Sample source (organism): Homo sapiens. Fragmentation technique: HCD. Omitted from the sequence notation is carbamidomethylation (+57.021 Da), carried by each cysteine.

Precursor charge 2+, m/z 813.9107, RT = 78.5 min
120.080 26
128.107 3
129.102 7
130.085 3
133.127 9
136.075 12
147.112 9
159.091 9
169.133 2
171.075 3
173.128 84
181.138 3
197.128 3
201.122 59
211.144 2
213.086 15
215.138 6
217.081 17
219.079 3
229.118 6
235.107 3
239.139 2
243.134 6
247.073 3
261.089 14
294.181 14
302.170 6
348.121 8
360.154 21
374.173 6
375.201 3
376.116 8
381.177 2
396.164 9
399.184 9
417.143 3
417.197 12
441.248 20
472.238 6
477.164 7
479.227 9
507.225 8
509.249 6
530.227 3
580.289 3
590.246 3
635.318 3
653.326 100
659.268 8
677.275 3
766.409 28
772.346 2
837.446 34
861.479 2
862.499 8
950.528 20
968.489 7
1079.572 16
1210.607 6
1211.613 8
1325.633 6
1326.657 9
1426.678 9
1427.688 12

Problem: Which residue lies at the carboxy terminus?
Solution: K (lysine).

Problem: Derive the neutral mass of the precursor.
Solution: Subtract 1.00728 from the m/z and multiply the result by 2: 1625.807 Da.

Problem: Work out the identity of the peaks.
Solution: 147.11 = y1 +K, 294.18 = y2 +F, 441.25 = y3 +F, 653.33 = y5 +PD, 766.41 = y6 +L, 837.45 = y7 +A, 950.53 = y8 +L, 1079.57 = y9 +E, 1210.61 = y10 +M, 1325.63 = y11 +D, 1426.68 = y12 +T, 201.12 = b2 +SI, 302.17 = b3 +T, 417.20 = b4 +D, 677.28 = b6 +ME, 129.10 = y1-H2O, 130.09 = y1-NH3, 635.32 = y5-H2O, 399.18 = b4-H2O, 530.23 = b5-H2O, 659.27 = b6-H2O, 772.35 = b7-H2O, 173.13 = a2, 197.13 = int. IT-H2O, 211.14 = int. LP, 213.09 = int. PD, 215.14 = int. IT, 217.08 = int. TD, 219.08 = int. DM-CO, 243.13 = int. EL, 247.07 = int. DM, 261.09 = int. ME, 348.12 = int. TDM, 360.15 = int. PDF, 374.17 = int. MEL, 376.12 = int. DME, 477.16 = int. TDME, 120.08 = imm F, 1211.61 = y10 iso1, 1427.69 = y12 iso1

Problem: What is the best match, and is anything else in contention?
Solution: {"SITDMELALPDFFK": "99%"}

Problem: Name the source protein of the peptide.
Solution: Cartilage-associated protein (CRTAP, O75718), residues 225 to 238.